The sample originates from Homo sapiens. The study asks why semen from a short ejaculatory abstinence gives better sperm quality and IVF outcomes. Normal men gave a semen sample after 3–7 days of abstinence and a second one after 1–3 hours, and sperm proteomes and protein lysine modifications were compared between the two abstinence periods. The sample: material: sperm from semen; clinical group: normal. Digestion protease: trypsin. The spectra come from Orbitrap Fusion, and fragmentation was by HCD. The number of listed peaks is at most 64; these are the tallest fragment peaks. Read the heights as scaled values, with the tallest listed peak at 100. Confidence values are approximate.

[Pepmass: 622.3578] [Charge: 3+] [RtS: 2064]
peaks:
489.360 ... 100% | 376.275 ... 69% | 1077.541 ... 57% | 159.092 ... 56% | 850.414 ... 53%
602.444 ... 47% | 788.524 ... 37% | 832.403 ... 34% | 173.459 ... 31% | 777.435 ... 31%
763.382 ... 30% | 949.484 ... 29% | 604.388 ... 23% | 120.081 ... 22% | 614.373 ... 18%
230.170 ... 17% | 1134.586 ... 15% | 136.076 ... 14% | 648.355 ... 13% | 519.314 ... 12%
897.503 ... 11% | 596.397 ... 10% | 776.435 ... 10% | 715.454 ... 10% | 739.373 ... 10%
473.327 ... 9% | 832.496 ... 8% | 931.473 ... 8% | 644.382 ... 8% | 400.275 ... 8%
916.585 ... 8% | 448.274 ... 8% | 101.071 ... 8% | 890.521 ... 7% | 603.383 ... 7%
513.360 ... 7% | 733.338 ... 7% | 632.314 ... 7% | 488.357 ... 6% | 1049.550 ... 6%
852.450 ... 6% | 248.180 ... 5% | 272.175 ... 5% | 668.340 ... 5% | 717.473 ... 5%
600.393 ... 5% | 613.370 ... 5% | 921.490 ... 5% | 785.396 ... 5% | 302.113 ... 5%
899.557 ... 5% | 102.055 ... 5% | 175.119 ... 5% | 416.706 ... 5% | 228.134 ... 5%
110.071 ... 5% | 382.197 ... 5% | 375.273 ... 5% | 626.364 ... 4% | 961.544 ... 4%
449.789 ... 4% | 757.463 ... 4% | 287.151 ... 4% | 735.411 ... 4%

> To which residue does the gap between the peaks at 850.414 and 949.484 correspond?
gap=99.070; residue=valine (V); residue mass=99.068

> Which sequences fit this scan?
1. [TMT6plex]-FAAEDSVQWLLK[TMT6plex] (99%)

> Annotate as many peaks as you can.
y1 376.275; y2 489.360; y3 602.444; y4 788.524; y5 916.585; b2 448.274; b3 519.314; b4 648.355; b5 763.382; b6 850.414; b7 949.484; b8 1077.541; y5-NH3 899.557; b6-H2O 832.403; b7-H2O 931.473; a7 921.490; a8 1049.550; internal-VQ 228.134; imm Q 101.071; imm E 102.055; imm F 120.081; imm W 159.092; whole tag 230.170

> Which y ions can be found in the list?
y1, y2, y3, y4 and y5.

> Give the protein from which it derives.
Protein phosphatase 1 regulatory subunit 36 (PPP1R36, Q96LQ0), residues 46 to 57.

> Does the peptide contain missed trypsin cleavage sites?
None present.

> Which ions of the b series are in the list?
b2, b3, b4, b5, b6, b7 and b8.